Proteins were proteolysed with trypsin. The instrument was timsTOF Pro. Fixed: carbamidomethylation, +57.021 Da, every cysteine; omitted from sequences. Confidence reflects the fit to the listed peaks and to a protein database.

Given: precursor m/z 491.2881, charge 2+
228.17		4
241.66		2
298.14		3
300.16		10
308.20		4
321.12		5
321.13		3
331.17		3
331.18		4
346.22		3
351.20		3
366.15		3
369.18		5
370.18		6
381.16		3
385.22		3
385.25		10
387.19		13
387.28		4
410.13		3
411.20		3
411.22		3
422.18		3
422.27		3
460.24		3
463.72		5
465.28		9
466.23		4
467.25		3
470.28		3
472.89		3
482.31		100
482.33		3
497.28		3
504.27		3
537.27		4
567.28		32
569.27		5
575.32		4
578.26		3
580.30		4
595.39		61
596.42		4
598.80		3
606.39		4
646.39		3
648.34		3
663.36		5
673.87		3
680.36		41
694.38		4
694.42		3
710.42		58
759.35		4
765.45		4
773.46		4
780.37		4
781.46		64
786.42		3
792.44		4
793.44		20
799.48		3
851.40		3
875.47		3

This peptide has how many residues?
The peptide is 9 residues long.

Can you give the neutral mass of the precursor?
The expression (m/z − 1.00728) × 2 evaluates to 980.562 Da.

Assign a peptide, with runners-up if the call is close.
SLADLPPLR
Conf.: confident, 99%
Competing matches: none

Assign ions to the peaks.
385.25 (y3), 482.31 (y4), 241.66 (y4^2), 595.39 (y5), 710.42 (y6), 781.46 (y7), 387.19 (b4), 694.38 (b7), 465.28 (y4-NH3), 369.18 (b4-H2O)
Likely interfering peptide: DALLTDFGK/2 at m/z 490.26, with 300.16 (b3), 351.20 (y3), 466.23 (y4), 567.28 (y5), 680.36 (y6), 793.44 (y7)